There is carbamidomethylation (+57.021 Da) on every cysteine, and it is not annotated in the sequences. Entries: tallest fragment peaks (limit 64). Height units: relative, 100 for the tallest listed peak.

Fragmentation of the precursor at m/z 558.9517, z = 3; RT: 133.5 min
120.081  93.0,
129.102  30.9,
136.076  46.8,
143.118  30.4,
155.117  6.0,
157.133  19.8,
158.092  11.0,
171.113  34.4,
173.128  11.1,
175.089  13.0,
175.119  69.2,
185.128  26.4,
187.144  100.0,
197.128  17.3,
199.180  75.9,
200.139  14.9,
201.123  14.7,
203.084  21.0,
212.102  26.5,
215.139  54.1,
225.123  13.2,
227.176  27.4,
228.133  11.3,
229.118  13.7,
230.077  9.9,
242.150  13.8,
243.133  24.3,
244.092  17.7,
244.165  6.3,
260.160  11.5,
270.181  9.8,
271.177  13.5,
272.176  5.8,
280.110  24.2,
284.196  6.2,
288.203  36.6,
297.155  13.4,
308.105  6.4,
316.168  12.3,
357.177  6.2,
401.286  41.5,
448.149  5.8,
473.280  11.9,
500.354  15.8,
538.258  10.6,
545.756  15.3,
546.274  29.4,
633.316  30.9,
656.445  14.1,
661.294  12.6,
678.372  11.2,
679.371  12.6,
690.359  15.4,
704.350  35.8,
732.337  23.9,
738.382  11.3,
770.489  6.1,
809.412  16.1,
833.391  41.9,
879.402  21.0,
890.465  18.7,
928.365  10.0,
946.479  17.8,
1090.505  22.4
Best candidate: TLDQGM[+15.9949]AGDNVGVLLR
Reliability: 90%
Modifications: oxidation on M6
Formula: C69H119N21O25S
Theoretical neutral mass: 1673.8407 Da
Bond coverage: 7 of 15
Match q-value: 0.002
Precursor neutral mass: 1673.833 Da
Residues the ladder does not order: T1-L2, D3-D9, V11-G12
Ion assignments:
120.081  93.0 ?,
129.102  30.9 ?,
136.076  46.8 ?,
143.118  30.4 ?,
155.117  6.0 ?,
157.133  19.8 ?,
158.092  11.0 y1-NH3+,
171.113  34.4 ?,
173.128  11.1 ?,
175.089  13.0 ?,
175.119  69.2 y1+,
185.128  26.4 ?,
187.144  100.0 a2+,
197.128  17.3 b2-H2O+,
199.180  75.9 ?,
200.139  14.9 ?,
201.123  14.7 ?,
203.084  21.0 ?,
212.102  26.5 ?,
215.139  54.1 b2+,
225.123  13.2 ?,
227.176  27.4 ?,
228.133  11.3 ?,
229.118  13.7 ?,
230.077  9.9 ?,
242.150  13.8 ?,
243.133  24.3 ?,
244.092  17.7 internal-AGD,
244.165  6.3 ?,
260.160  11.5 ?,
270.181  9.8 internal-GVL,
271.177  13.5 y2-NH3+,
272.176  5.8 ?,
280.110  24.2 ?,
284.196  6.2 ?,
288.203  36.6 y2+,
297.155  13.4 ?,
308.105  6.4 ?,
316.168  12.3 ?,
357.177  6.2 internal-LDQ,
401.286  41.5 y3+,
448.149  5.8 internal-DQGM[+15.9949],
473.280  11.9 ?,
500.354  15.8 y4+,
538.258  10.6 ?,
545.756  15.3 ?,
546.274  29.4 ?,
633.316  30.9 ?,
656.445  14.1 y6+,
661.294  12.6 ?,
678.372  11.2 ?,
679.371  12.6 ?,
690.359  15.4 ?,
704.350  35.8 ?,
732.337  23.9 ?,
738.382  11.3 ?,
770.489  6.1 y7+,
809.412  16.1 ?,
833.391  41.9 ?,
879.402  21.0 ?,
890.465  18.7 ?,
928.365  10.0 ?,
946.479  17.8 ?,
1090.505  22.4 ?

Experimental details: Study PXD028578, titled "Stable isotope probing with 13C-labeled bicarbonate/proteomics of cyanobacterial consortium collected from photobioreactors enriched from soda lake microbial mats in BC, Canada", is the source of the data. The sample was digested using trypsin. Acquisition details: instrument Q Exactive, fragmentation HCD.